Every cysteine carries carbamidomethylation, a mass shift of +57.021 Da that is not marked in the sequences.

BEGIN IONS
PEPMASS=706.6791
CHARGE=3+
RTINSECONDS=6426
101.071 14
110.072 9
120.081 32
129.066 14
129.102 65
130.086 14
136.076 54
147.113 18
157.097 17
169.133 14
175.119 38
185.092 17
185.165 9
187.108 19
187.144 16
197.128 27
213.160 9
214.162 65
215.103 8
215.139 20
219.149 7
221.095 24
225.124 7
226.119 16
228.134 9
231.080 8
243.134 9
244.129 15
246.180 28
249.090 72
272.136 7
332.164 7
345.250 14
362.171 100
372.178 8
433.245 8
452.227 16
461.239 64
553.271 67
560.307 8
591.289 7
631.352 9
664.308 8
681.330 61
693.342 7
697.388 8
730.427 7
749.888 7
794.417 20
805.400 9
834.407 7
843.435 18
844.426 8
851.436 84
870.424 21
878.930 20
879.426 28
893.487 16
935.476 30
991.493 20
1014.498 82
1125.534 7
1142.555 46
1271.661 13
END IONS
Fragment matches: 362.171 (b3), 851.436 (y7), 1014.498 (y8), 249.090 (b2), 553.271 (y4), 681.330 (y5), 136.076 (imm Y), 1142.555 (y9), 175.119 (y1), 935.476 (y15²⁺), 879.426 (y14²⁺ 13C), 197.128 (internal TL-H2O), 221.095 (a2), 870.424 (y14-NH3²⁺), 215.139 (internal TL), 878.930 (y14²⁺), 794.417 (y6), 185.092 (b2-CH4SO), 187.144 (internal TL-CO), 452.227 (y3), 244.129 (internal DK), 101.071 (imm Q), 805.400 (y13-H2O²⁺), 243.134 (internal LE), 372.178 (internal LEE), 664.308 (y5-NH3), 231.080 (b2-H2O), 225.124 (internal LE-H2O), 332.164 (y5-H2O²⁺), 693.342 (y11²⁺), 1125.534 (y9-NH3), 272.136 (y2-NH3), 749.888 (y12²⁺), 834.407 (y7-NH3)
ID: M[Oxidation]TLEELDKQYGLQTYNR 99%
PTMs: oxidation on M1
Theoretical neutral mass: 2117.0099 Da
Error: +2.6 ppm
Matched intensity: 63%
Observed mass: 2117.015 Da

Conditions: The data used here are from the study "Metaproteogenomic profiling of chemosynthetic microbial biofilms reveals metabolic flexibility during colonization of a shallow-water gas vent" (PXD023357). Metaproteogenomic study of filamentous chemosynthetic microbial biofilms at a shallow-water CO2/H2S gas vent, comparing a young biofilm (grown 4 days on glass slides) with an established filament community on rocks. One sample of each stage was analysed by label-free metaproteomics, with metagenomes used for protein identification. Recorded for this sample: organism: microbial mat metagenome (Epsilon- and Gammaproteobacteria); material: filamentous microbial biofilm; setting: shallow-water marine gas vent, about 3 m depth; extract: total protein, Laemmli buffer and urea, in-gel trypsin digest; method: label-free nanoLC-MS/MS, C18, Q Exactive HF, data-dependent acquisition. The proteins underwent trypsin digestion.